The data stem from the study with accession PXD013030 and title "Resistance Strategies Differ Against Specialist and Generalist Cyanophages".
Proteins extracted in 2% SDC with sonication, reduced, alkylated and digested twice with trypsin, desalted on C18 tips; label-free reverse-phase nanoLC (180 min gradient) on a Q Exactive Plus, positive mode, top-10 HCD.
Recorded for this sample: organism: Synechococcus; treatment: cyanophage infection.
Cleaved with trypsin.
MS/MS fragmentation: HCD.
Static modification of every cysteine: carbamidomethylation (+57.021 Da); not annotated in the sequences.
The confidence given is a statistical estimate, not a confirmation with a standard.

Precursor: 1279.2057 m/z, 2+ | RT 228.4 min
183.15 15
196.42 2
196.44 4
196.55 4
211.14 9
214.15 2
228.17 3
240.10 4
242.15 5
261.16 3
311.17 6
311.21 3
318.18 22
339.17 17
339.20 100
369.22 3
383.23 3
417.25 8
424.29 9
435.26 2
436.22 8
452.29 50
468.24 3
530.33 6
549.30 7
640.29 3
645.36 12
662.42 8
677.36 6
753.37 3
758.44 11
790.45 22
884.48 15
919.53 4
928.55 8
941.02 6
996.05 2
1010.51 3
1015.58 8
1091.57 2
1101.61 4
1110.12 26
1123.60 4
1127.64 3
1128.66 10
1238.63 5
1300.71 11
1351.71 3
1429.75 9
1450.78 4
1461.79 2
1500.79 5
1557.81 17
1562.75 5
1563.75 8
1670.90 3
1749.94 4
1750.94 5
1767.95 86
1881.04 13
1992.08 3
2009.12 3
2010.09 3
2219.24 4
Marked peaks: internal PIQ 339.20, y18+ 1767.95, internal PIQL 452.29, y22++ 1110.12, b8+ 790.45, y3+ 318.18, y16+ 1557.81, b4+ 339.17, y18++ 884.48, internal PI-CO 183.15, y19+ 1881.04, y6+ 645.36, y7+ 758.44, y13+ 1300.71, internal PI 211.14, y4+ 417.25, y10+ 1015.58, b5+ 436.22, y9+ 928.55, internal PIQLPI 662.42, b6+ 549.30, y19++ 941.02, a4+ 311.17, b7+ 677.36, y5+ 530.33, y18-NH3+ 1750.94, y15+ 1500.79, internal IQ 242.15, y22+ 2219.24, b3+ 240.10, y18-H2O+ 1749.94, y22-NH3++ 1101.61, y20-NH3+ 1992.08, y17+ 1670.90, internal PIGAE 468.24, y2+ 261.16, internal IQ-CO 214.15, y20-H2O++ 996.05
Call: AN[-17.0265]AVPIQLPIGAEGDLSGIIDLVGNK
Confidence: 0.70
Alternatives: something unlisted, 0.30
Precursor neutral mass: 2556.397 Da